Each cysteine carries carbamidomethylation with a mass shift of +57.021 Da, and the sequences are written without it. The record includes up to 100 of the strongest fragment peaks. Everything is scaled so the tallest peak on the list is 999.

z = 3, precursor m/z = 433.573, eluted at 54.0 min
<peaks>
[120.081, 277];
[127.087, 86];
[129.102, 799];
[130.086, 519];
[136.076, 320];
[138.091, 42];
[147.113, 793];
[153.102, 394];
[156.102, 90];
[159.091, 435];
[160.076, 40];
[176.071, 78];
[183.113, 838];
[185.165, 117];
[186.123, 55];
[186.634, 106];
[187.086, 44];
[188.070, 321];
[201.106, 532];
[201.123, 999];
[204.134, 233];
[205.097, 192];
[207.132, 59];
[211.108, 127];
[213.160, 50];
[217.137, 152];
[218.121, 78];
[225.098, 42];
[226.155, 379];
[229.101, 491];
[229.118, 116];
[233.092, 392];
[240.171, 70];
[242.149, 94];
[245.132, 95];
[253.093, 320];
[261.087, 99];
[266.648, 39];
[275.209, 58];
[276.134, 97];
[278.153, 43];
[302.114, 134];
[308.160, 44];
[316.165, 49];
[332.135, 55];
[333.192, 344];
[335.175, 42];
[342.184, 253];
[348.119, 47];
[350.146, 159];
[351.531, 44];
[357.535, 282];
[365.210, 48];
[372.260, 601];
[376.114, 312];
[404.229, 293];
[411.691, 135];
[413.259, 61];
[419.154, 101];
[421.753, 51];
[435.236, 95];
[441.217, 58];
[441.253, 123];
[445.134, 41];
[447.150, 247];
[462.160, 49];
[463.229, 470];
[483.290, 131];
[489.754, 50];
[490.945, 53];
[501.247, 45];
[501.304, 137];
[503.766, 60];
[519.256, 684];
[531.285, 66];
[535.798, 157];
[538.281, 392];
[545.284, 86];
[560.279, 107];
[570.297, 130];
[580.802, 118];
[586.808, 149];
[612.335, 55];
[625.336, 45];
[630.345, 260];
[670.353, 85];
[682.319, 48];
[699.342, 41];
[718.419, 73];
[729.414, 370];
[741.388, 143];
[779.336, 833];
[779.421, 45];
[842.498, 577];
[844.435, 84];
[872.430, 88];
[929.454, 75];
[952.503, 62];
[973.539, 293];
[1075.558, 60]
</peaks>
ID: EVPMLVEEPKK
Assignment confidence: 0.99
Formula: C58H99N13O18S | Matched intensity: 36% | Backbone bonds with an ion: 9 of 10 | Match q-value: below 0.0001 | Protein match: Uncharacterized protein LOC113501910 isoform X1 (LOC113501910, A0A7E5WED3) | Position in protein: 161-171 | Protein's organism: Trichoplusia ni | Stretches of unproven order: E1-V2
Matched peaks: 147.113 is y1 +K | 275.209 is y2 +K | 372.260 is y3 +P | 186.634 is y3++ | 501.304 is y4 +E | 630.345 is y5 +E | 729.414 is y6 +V | 365.210 is y6++ | 842.498 is y7 +L | 421.753 is y7++ | 973.539 is y8 +M | 535.798 is y9++ +P | 357.535 is y9+++ | 229.118 is b2 +EV | 570.297 is b5 +PML | 129.102 is y1-H2O | 130.086 is y1-NH3 | 483.290 is y4-H2O | 242.149 is y4-H2O++ | 612.335 is y5-H2O | 211.108 is b2-H2O | 308.160 is b3-H2O | 201.123 is a2 | 342.184 is int. PML | 441.253 is int. VPML | 699.342 is int. PMLVEE

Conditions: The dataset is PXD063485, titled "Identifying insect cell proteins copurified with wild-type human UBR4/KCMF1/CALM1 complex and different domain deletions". The biological source of the sample is Trichoplusia ni. Experimental condition: strain: High Five cells; material: purified recombinant human UBR4/KCMF1/CALM1 complex with copurified insect proteins; extract: HisTrap affinity and size-exclusion purification. The peptides result from digestion with trypsin. Peptides were fragmented with HCD and the spectra were recorded on Orbitrap Exploris 480.